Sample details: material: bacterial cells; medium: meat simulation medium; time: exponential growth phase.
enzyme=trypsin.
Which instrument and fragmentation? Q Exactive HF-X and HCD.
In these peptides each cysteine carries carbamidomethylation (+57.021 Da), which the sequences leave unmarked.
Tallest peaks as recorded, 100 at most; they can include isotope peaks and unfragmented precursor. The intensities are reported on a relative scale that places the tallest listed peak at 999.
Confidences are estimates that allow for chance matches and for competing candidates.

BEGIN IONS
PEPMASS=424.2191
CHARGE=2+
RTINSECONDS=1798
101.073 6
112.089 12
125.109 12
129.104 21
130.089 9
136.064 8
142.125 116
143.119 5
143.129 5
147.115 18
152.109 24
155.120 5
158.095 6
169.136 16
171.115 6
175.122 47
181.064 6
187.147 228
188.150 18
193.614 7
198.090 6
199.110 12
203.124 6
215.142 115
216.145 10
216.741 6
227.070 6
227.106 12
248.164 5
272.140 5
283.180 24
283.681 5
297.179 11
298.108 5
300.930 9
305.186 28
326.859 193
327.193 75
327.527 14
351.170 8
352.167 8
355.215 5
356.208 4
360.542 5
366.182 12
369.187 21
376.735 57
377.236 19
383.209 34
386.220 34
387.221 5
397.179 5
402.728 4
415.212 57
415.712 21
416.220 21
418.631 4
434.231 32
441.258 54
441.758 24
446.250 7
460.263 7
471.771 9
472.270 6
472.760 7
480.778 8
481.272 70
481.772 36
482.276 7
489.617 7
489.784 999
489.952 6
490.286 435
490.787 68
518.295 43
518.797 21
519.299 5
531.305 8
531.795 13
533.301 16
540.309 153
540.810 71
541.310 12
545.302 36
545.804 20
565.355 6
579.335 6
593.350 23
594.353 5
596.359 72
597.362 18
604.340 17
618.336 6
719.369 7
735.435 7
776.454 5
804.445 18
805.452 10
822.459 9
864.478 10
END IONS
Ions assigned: 147.115 y1+, 248.164 y2+, 305.186 y3+, 434.231 y4+, 533.301 y5+, 604.340 y6+, 719.369 y7+, 129.104 y1-H2O+, 130.089 y1-NH3+, 416.220 y4-H2O+, 227.070 b2-NH3+, 298.108 b3-NH3+, 397.179 b4-NH3+, 101.073 a1+, 415.212 precursor-H2O++, 415.712 precursor-H2O++ M+1
Likeliest peptide: QDAVEGTK
Assignment confidence: probable
Other candidates: none
Modifications: none | Calculated mass: 846.4083 Da | Mass error: +18.1 ppm | Protein: phosphoenolpyruvate--glycerone phosphotransferase (dhaL, A0A2R8A430) | Protein positions: 145-152 | Protein's organism: Carnobacterium divergens | Termini: one end was not made by the enzyme | Order taken from the database: none